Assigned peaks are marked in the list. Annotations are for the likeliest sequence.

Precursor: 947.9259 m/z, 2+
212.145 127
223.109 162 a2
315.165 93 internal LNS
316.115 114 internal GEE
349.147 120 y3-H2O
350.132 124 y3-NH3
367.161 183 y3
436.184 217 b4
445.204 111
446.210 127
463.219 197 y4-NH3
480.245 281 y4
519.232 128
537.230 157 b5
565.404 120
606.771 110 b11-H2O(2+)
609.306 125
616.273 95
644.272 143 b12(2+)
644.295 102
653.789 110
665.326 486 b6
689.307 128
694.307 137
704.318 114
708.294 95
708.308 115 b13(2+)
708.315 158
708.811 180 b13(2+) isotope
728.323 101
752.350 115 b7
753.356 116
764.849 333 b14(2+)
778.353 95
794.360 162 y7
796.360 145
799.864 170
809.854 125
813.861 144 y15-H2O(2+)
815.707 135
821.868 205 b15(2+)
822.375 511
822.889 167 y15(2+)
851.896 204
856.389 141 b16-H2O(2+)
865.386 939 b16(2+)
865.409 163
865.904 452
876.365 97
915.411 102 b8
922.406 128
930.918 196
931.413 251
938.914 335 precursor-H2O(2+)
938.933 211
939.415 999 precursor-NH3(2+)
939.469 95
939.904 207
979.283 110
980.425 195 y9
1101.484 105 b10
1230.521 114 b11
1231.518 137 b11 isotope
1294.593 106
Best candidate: SYGQTKSYGEEGQLNSF (99%)
Intensity explained: 56%
Observed mass: 1893.837 Da

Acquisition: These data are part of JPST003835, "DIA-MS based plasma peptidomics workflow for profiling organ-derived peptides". Source organism: Mus musculus. These are peptides measured without any protease digest. The instrument in this experiment was timsTOF HT.